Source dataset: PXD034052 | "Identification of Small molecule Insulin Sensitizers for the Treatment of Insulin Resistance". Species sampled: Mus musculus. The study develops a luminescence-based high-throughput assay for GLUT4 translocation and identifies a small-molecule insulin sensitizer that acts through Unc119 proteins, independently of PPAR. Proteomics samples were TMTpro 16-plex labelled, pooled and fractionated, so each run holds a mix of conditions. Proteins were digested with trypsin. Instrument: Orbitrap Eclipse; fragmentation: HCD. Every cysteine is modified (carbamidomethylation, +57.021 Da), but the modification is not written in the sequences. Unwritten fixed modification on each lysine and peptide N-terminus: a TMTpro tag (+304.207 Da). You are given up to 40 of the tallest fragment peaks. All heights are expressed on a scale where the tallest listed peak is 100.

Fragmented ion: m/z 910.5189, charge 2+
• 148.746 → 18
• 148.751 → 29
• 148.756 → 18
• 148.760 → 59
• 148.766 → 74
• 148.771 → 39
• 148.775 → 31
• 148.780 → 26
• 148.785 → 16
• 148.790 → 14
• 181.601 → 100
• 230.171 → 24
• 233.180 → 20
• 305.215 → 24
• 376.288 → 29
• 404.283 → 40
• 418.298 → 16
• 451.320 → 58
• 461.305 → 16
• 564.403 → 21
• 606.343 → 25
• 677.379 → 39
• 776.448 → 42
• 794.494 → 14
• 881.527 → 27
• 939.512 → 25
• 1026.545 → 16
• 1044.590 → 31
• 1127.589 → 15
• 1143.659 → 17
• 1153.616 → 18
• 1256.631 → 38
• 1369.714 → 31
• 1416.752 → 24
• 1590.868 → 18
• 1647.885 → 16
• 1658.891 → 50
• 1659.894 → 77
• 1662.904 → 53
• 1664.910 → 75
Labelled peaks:
- whole tag, 305.215
- a1, 376.288
- b1, 404.283
- y1, 451.320
- b2, 461.305
- y2, 564.403
- b4, 677.379
- b5, 776.448
- y4, 794.494
- y5, 881.527
- b6, 939.512
- b7, 1026.545
- y6, 1044.590
- b8, 1127.589
- y7, 1143.659
- b9, 1256.631
- b10, 1369.714
- y10, 1416.752
Proposed peptide: VGSEVYSTEIK, secure, 99%
Mods: only the fixed ones
Elemental formula: C69[13C]14H136N14[15N]4O26
Theoretical neutral mass: 1819.0224 Da
Precursor error: +0.5 ppm
Share of listed intensity explained: 38%
Source protein: RuvB-like 1 (Ruvbl1, P60122)
Species: Mus musculus
Peptide ends: one end was not made by the enzyme